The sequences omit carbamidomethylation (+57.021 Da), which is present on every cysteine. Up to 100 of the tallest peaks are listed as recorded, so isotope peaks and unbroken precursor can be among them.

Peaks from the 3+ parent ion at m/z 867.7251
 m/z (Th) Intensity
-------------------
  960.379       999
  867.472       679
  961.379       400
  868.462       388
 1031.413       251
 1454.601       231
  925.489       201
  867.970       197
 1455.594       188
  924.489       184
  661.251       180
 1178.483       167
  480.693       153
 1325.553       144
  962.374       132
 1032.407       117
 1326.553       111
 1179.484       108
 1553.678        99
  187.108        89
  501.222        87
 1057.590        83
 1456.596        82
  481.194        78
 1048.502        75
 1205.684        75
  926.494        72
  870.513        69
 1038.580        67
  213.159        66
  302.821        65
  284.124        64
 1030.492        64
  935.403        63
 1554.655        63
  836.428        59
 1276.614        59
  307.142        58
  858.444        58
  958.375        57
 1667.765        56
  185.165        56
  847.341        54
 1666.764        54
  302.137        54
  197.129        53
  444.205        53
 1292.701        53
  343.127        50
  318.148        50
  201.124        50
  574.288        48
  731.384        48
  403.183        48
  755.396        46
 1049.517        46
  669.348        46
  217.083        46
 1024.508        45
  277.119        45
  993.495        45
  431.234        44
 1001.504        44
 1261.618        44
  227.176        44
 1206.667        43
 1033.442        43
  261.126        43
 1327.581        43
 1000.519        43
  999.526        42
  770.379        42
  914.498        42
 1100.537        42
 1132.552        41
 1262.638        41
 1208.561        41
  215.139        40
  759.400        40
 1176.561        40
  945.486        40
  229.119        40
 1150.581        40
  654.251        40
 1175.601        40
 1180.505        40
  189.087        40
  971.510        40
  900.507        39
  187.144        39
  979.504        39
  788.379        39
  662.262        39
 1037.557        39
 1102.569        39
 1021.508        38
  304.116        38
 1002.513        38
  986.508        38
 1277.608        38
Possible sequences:
1) VSDTGSAGLM[+15.9949]LVEFFAP[+15.9949]WCGHCK, 50%
2) VSDTGSAGLM[+15.9949]LVEFFAPW[+15.9949]CGHCK, 40%
The site of the modification is ambiguous.
From protein: Protein disulfide-isomerase A3 (Pdia3, P27773); Residues: 39-61; Measured neutral mass: 2600.153 Da
Peak annotations (top candidate):
- int(LV-CO), 185.165
- b2, 187.108
- int(DT-CO), 189.087
- int(VE-CO), 201.124
- int(LV), 213.159
- int(DT), 217.083
- int(VE), 229.119
- int(LM[+15.9949]), 261.126
- int(EF), 277.119
- b3-H2O, 284.124
- b3, 302.137
- int(SDT), 304.116
- y2, 307.142
- int(GLM[+15.9949]), 318.148
- b4, 403.183
- int(GLM[+15.9949]L), 431.234
- y3, 444.205
- y7^2, 480.693
- y7^2 isotope, 481.194
- y4, 501.222
- y5, 661.251
- b9-H2O, 770.379
- b9, 788.379
- y6, 847.341
- b10, 935.403
- y7, 960.379
- y7 isotope, 961.379
- y7 2nd isotope, 962.374
- b11-H2O, 1030.492
- y8, 1031.413
- b11, 1048.502
- y9, 1178.483
- y9 isotope, 1179.484
- b13, 1276.614
- b13 isotope, 1277.608
- y10, 1325.553
- y10 isotope, 1326.553
- y11, 1454.601
- y11 isotope, 1455.594
- y11 2nd isotope, 1456.596
- y12, 1553.678
- y13, 1666.764
- y13 isotope, 1667.765

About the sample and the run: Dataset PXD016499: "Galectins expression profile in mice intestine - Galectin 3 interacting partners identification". Species sampled: Mus musculus. Sample details: strain: C57BL/6; material: jejunum enterocytes. Protease for the digest: trypsin. The experiment used HCD for fragmentation.